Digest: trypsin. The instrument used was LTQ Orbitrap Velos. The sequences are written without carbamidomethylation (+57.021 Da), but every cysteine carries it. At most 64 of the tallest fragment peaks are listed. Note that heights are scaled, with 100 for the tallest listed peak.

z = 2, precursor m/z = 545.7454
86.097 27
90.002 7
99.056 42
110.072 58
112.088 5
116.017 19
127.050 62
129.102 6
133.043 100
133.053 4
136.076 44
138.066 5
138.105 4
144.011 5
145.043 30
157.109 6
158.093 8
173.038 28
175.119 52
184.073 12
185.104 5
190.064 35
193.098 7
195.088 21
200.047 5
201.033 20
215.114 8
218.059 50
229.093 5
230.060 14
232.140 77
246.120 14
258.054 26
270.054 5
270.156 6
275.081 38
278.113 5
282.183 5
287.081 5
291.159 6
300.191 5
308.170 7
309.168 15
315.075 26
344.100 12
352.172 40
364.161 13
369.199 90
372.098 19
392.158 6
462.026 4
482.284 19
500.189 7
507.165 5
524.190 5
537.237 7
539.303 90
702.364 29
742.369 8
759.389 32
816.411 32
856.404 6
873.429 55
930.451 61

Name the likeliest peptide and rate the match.
#1 CGGGGYGIHGR, probability 0.99

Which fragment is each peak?
  86.097 imm(L/I)
  110.072 imm(H)
  112.088 imm(R-17)
  133.043 a1
  136.076 imm(Y)
  157.109 y1-18
  158.093 y1-17
  175.119 y1
  190.064 a2
  195.088 internal HG
  200.047 b2-18
  215.114 y2-17
  218.059 b2
  229.093 internal GGGG
  232.140 y2
  270.156 y5^2
  275.081 b3
  278.113 internal GGY
  308.170 internal GIH
  352.172 y3-17
  369.199 y3
  482.284 y4
  537.237 prec-17^2
  539.303 y5
  702.364 y6
  742.369 y7-17
  759.389 y7
  816.411 y8
  856.404 y9-17
  873.429 y9
  930.451 y10

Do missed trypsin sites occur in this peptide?
No.

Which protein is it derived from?
Keratin, type II cytoskeletal 1b (KRT77, Q7Z794), residues 44 to 54.

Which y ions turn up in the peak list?
y1, y2, y3, y4, y5, y6, y7, y8, y9 and y10.

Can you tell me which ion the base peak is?
m/z: 133.043 | Ion: a1 | Description: the first residue (C), charge 1+, minus CO